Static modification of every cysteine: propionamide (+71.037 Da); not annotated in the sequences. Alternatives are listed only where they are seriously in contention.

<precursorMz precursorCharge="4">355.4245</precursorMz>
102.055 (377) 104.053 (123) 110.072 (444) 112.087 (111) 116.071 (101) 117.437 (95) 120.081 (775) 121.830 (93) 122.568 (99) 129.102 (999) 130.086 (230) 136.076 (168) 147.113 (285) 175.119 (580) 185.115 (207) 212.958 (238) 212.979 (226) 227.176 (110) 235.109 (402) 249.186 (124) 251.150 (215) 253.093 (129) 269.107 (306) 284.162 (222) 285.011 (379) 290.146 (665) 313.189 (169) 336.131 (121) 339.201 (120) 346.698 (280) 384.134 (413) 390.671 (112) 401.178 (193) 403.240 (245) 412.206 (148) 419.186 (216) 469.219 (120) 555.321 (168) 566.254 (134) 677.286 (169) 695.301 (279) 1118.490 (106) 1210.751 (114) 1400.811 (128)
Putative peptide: MHDIVKEFEDR, 99%
PTMs: none | Molecular formula: C61H95N17O20S | Monoisotopic mass: 1417.6660 Da | Mass error: +2.0 ppm | Explained intensity: 46% | Measured neutral mass: 1417.669 Da
Peak identities: 102.055 -> imm. E, 104.053 -> imm. M, 110.072 -> imm. H, 112.087 -> imm. R-NH3, 120.081 -> imm. F, 175.119 -> y1, 253.093 -> HD internal, 269.107 -> b2, 290.146 -> y2, 384.134 -> b3, 401.178 -> y3-H2O, 412.206 -> y6++, 419.186 -> y3, 566.254 -> y4, 677.286 -> y5-H2O, 695.301 -> y5

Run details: The sample is from Bos taurus. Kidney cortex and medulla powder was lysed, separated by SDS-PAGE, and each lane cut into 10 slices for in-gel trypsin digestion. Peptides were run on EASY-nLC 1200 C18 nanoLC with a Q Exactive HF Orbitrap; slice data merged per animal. Recorded for this sample: strain: German Holstein; material: kidney cortex and medulla; medium: total mixed ration, 15% crude protein. Digestion enzyme: trypsin. Data were collected on Q Exactive HF.